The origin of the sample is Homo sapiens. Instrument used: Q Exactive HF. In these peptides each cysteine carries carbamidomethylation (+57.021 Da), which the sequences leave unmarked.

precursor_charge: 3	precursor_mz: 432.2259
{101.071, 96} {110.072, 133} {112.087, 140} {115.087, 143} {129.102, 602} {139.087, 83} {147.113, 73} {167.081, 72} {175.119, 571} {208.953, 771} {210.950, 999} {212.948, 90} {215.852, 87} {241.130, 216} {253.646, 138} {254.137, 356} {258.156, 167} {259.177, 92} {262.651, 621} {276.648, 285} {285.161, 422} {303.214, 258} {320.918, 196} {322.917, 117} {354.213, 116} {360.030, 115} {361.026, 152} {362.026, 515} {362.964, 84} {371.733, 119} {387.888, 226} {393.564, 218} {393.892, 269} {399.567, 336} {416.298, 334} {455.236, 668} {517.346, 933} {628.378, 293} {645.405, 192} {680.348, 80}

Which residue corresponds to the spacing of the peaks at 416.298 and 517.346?
Delta = 101.048; match: threonine (T) (residue mass 101.048).

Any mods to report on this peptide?
Yes, the following: phosphorylation on S4.

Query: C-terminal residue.
The residue is arginine (R).

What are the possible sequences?
- TRQS[Phospho]PQTLKR - highly likely, 90%
- T[Phospho]RQSPQTLKR - less likely, 5%

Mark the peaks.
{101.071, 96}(immonium Q) {110.072, 133}(unassigned) {112.087, 140}(immonium R-NH3) {115.087, 143}(unassigned) {129.102, 602}(unassigned) {139.087, 83}(unassigned) {147.113, 73}(unassigned) {167.081, 72}(unassigned) {175.119, 571}(y1) {208.953, 771}(unassigned) {210.950, 999}(unassigned) {212.948, 90}(unassigned) {215.852, 87}(unassigned) {241.130, 216}(b2-NH3) {253.646, 138}(unassigned) {254.137, 356}(unassigned) {258.156, 167}(b2) {259.177, 92}(y4++) {262.651, 621}(unassigned) {276.648, 285}(b5-H3PO4++) {285.161, 422}(unassigned) {303.214, 258}(y2) {320.918, 196}(unassigned) {322.917, 117}(unassigned) {354.213, 116}(unassigned) {360.030, 115}(unassigned) {361.026, 152}(unassigned) {362.026, 515}(unassigned) {362.964, 84}(unassigned) {371.733, 119}(y6++) {387.888, 226}(unassigned) {393.564, 218}(unassigned) {393.892, 269}(unassigned) {399.567, 336}(precursor-H3PO4+++) {416.298, 334}(y3) {455.236, 668}(y7++) {517.346, 933}(y4) {628.378, 293}(y5-NH3) {645.405, 192}(y5) {680.348, 80}(b6-H3PO4)

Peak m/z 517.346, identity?
Ion y4 is the peak at m/z 517.346: the last 4 residues (TLKR), charge 1+.

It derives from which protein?
Serine/threonine-protein kinase VRK3 (VRK3, Q8IV63), residues 133 to 142.